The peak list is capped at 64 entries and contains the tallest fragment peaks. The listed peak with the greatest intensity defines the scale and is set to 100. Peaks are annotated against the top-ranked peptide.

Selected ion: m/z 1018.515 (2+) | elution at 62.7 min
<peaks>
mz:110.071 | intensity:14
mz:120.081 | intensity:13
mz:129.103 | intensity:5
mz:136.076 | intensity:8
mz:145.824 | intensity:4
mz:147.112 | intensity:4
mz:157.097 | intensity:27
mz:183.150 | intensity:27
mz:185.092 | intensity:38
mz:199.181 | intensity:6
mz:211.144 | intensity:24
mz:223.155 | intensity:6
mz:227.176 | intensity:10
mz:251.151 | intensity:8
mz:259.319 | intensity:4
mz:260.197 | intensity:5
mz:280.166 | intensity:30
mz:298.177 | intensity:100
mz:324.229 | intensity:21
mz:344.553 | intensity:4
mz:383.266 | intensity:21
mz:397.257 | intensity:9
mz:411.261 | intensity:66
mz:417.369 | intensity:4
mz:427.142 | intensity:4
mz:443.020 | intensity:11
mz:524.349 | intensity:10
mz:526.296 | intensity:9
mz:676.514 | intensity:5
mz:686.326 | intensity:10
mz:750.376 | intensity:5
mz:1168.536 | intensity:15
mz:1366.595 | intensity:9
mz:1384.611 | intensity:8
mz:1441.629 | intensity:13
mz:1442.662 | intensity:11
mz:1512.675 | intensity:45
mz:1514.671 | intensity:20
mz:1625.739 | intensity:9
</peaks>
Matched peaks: 110.071 imm(H), 120.081 imm(F), 129.103 y1-18, 147.112 y1, 157.097 a2, 183.150 int. PI-28, 185.092 b2, 199.181 int. IL-28, 211.144 int. PI, 223.155 int. HL-28, 227.176 int. IL, 251.151 int. HL, 260.197 y2, 280.166 b3-18, 298.177 b3, 324.229 int. PIL, 383.266 a4, 397.257 y3, 411.261 b4, 524.349 b5, 526.296 y4, 686.326 y5, 1168.536 y9, 1366.595 y11-18, 1384.611 y11, 1441.629 y12, 1512.675 y13, 1625.739 y14
Sequence: SPILIAGSEFSTFC[Carbamidomethyl]EHLK, confident
Mods: carbamidomethylation on C14 | Molecular formula: C92H142N22O28S | Explained intensity: 87% | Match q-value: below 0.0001 | Precursor neutral mass: 2035.015 Da | Order not fixed by the main ion series: S1-P2, S8-E9, F10-F13

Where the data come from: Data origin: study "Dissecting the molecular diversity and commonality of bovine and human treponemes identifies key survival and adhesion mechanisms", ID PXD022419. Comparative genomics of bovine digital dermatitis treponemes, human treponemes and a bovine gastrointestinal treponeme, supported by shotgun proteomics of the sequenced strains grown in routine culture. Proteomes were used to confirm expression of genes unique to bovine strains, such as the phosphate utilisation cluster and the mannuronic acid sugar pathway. Sample conditions: material: cell pellet. Peptides were generated by digestion with trypsin. The mass spectrometer was Q Exactive.